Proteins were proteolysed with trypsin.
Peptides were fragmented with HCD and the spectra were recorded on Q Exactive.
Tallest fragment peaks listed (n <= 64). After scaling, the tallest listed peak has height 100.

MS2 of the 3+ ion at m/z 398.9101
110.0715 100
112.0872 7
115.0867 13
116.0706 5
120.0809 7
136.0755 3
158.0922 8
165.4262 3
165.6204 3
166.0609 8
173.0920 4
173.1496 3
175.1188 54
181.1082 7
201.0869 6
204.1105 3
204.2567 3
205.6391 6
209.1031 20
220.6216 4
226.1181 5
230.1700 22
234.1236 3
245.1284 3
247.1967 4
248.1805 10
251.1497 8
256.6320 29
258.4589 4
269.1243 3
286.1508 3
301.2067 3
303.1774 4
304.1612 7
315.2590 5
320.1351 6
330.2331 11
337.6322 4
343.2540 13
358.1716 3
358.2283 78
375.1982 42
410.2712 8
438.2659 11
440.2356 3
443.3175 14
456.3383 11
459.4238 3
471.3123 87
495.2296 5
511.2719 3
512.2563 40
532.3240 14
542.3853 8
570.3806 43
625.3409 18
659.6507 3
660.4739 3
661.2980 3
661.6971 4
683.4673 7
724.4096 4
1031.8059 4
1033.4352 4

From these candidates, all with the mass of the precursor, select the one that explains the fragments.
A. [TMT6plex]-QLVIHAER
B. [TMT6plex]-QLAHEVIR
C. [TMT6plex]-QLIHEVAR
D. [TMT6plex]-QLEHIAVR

Best fit: A
Totals of matched b and y ions: 11 for A, 4 for B, 4 for C and 4 for D.

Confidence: 0.99
Fragment matches: 110.0715 [imm H] | 112.0872 [imm R-NH3] | 158.0922 [y1-NH3] | 173.0920 [int. AE-CO] | 175.1188 [y1] | 181.1082 [int. HA-CO] | 201.0869 [int. AE] | 209.1031 [int. HA] | 230.1700 [whole tag] | 251.1497 [int. IH] | 256.6320 [y4 2+] | 286.1508 [y2-H2O] | 304.1612 [y2] | 330.2331 [a1] | 358.1716 [y3-NH3] | 358.2283 [b1] | 375.1982 [y3] | 443.3175 [a2] | 471.3123 [b2] | 495.2296 [y4-NH3] | 512.2563 [y4] | 542.3853 [a3] | 570.3806 [b3] | 625.3409 [y5] | 683.4673 [b4] | 724.4096 [y6]